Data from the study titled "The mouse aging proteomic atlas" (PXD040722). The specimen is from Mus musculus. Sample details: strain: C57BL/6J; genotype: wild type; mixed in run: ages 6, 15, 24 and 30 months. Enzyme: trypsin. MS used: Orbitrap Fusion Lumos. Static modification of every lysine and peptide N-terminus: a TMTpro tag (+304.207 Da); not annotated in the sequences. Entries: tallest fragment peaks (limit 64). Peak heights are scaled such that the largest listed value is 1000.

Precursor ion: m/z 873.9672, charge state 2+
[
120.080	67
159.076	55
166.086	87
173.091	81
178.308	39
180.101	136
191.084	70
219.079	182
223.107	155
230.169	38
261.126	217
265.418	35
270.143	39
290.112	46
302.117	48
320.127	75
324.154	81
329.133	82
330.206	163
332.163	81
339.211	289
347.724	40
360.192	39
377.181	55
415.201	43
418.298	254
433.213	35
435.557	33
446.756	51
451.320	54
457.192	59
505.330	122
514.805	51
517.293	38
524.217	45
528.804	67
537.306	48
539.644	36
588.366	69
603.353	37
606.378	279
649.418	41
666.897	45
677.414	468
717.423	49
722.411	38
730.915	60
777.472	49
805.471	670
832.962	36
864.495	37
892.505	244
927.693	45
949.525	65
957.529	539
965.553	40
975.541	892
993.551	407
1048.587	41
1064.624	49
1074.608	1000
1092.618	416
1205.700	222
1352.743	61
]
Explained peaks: 166.086 -> y1; 223.107 -> y2; 324.154 -> y3; 418.298 -> b1; 505.330 -> b2; 606.378 -> b3; 677.414 -> b4; 805.471 -> b5; 892.505 -> b6; 993.551 -> b7; 1092.618 -> b8; 1205.700 -> b9; 1352.743 -> b10; 377.181 -> y4-H2O; 524.217 -> y5-H2O; 588.366 -> b3-H2O; 975.541 -> b7-H2O; 1074.608 -> b8-H2O; 649.418 -> a4; 777.472 -> a5; 965.553 -> a7; 1064.624 -> a8; 159.076 -> internal-TG; 173.091 -> internal-TA; 191.084 -> internal-M(ox)A-CO; 219.079 -> internal-M(ox)A; 261.126 -> internal-LM(ox); 302.117 -> internal-M(ox)AT-H2O; 320.127 -> internal-M(ox)AT; 332.163 -> internal-LM(ox)A; 360.192 -> internal-VLM(ox); 433.213 -> internal-LM(ox)AT; 120.080 -> imm F
Matches:
1. LSTAQSTVLM(ox)ATGF (99%)
Molecular formula: C70[13C]7H128N16[15N]2O25S
Calculated mass: 1745.9194 Da
Error: +0.2 ppm
Specificity: one end was not made by the enzyme
Order not fixed by the main ion series: none